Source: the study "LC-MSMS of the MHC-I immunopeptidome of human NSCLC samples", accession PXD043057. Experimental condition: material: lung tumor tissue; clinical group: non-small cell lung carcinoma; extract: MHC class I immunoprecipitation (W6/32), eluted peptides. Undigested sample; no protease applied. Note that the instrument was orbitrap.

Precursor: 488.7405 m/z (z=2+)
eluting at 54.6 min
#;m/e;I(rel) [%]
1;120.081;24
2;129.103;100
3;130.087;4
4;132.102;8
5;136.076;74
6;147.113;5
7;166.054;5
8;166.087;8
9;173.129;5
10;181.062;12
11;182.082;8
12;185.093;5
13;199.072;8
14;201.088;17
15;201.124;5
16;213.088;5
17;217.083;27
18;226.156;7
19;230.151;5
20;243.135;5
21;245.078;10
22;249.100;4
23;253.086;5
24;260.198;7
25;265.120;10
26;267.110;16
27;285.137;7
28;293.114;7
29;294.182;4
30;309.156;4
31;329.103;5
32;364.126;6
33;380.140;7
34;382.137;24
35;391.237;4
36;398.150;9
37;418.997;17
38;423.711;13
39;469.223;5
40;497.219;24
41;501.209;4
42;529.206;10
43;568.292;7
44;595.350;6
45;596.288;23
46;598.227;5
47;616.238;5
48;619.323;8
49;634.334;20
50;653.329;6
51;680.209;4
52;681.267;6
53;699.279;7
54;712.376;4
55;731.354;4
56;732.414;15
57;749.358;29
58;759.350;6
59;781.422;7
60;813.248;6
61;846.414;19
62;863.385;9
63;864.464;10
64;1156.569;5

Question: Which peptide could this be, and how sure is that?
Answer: DEHFSTKL
ID confidence: high, 99%

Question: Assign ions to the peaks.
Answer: imm F = 120.081, y1 = 132.102, a2 = 217.083, b2 = 245.078, y2 = 260.198, b3-18 = 364.126, b3 = 382.137, a4 = 501.209, b4 = 529.206, y5 = 595.350, b5-18 = 598.227, b5 = 616.238, b6-18 = 699.279, y6 = 732.414

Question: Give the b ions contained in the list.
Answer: b2, b3, b4 and b5.

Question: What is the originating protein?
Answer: Trafficking protein particle complex subunit 10 (TRAPPC10, P48553), residues 1105 to 1112.

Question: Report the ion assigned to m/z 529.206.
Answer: The ion b4 accounts for m/z 529.206: the first 4 residues (DEHF), charge 1+.

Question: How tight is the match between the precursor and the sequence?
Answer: The computed m/z is 488.7404; the error is therefore +0.3 ppm.